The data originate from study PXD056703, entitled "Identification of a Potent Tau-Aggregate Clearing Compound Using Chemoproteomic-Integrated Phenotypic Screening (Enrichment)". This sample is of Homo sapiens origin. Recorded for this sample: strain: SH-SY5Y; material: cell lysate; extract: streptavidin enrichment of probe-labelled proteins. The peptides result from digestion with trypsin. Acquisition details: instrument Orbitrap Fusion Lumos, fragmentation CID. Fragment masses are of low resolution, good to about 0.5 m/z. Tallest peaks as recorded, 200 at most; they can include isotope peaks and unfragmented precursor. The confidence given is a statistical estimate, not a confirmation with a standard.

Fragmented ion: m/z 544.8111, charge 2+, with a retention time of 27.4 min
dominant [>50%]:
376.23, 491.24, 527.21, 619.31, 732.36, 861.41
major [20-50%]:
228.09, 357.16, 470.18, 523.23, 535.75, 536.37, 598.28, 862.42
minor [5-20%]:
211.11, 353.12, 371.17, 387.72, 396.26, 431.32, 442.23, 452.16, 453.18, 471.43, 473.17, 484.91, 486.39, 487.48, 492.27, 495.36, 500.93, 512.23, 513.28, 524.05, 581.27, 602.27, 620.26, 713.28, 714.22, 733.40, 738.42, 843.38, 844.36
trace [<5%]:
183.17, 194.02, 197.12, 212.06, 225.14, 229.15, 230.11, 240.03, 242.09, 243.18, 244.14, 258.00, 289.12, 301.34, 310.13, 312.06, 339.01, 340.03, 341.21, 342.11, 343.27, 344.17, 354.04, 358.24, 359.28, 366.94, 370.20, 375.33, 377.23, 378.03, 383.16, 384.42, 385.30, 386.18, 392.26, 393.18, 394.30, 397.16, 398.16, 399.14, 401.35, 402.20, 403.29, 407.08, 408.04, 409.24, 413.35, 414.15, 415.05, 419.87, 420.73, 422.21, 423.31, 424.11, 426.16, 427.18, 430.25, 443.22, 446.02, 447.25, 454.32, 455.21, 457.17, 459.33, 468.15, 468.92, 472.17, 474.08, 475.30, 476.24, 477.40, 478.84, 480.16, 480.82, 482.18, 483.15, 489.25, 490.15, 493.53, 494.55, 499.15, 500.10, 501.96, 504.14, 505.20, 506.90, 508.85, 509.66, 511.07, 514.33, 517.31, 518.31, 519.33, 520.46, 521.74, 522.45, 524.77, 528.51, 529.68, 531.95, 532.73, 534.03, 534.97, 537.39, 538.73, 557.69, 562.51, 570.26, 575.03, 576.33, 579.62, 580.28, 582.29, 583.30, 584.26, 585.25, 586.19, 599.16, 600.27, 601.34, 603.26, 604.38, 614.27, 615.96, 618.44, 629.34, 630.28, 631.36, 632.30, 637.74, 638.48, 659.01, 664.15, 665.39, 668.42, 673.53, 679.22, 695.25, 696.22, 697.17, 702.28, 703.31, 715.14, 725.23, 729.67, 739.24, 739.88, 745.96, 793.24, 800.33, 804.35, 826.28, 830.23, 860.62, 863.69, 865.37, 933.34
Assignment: VQELQDK[+229.1629]
ID confidence: 0.99
Mods: a TMT 6/10/11-plex tag on K7
Calculated monoisotopic mass: 1087.6076 Da
Matched intensity: 58%
Cleavages seen: 6 of 6
Protein: Apolipoprotein A-I (APOA1, P15497)
Precursor neutral mass: 1087.608 Da
Stretches of unproven order: none
Annotation: 211.11 b2-NH3, 228.09 b2, 357.16 b3, 376.23 y1, 377.23 y1 isotope, 431.32 y5^2, 452.16 b4-H2O, 470.18 b4, 486.39 y6-H2O^2, 491.24 y2, 492.27 y2 isotope, 495.36 y6^2, 535.75 precursor-H2O^2, 580.28 b5-H2O, 581.27 b5-NH3, 582.29 b5-NH3 isotope, 598.28 b5, 599.16 b5 isotope, 601.34 y3-H2O, 602.27 y3-NH3, 603.26 y3-NH3 isotope, 619.31 y3, 620.26 y3 isotope, 696.22 b6-NH3, 713.28 b6, 714.22 b6 isotope, 732.36 y4, 733.40 y4 isotope, 843.38 y5-H2O, 861.41 y5, 862.42 y5 isotope